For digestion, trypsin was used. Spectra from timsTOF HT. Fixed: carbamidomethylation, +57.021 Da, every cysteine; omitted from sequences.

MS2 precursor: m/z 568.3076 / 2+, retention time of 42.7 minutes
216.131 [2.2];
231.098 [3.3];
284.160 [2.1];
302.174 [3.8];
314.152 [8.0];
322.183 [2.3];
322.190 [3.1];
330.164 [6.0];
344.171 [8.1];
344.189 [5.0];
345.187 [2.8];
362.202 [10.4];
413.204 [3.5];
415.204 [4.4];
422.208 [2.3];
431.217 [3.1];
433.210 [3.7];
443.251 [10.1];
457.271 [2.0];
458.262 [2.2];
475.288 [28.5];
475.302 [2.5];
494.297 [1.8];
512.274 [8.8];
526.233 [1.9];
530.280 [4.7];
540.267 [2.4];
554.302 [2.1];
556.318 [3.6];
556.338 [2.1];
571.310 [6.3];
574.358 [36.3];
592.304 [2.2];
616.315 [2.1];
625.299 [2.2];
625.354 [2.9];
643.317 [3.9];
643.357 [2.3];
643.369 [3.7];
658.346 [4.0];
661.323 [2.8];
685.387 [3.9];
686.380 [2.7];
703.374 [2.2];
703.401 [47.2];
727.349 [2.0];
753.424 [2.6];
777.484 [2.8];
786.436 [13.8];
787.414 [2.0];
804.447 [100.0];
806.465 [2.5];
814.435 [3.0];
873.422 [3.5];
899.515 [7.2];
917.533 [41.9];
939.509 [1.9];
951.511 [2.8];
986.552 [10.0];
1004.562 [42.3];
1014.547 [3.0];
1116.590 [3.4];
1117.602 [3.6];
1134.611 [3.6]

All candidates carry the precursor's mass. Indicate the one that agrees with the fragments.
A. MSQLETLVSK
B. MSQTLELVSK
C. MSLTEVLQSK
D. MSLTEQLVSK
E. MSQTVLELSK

Option C. Series b and y, matched ions: 2 for A, 2 for B, 9 for C, 6 for D and 2 for E.

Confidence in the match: firm
Peak identities:
804.447	y7
703.401	y6
1004.562	y9
917.533	y8
574.358	y5
475.288	y4
786.436	y7-H2O
362.202	y3
443.251	int. LTEV
986.552	y9-H2O
314.152	b3-H2O
899.515	y8-H2O
330.164	int. TEV
344.189	y3-H2O
415.204	b4-H2O
685.387	y6-H2O
643.317	b6-H2O
302.174	int. SLT
433.210	b4
231.098	int. TE
431.217	int. SLTE
661.323	b6
686.380	y6-NH3
216.131	y2-H2O
458.262	y4-NH3
284.160	int. SLT-H2O
787.414	y7-NH3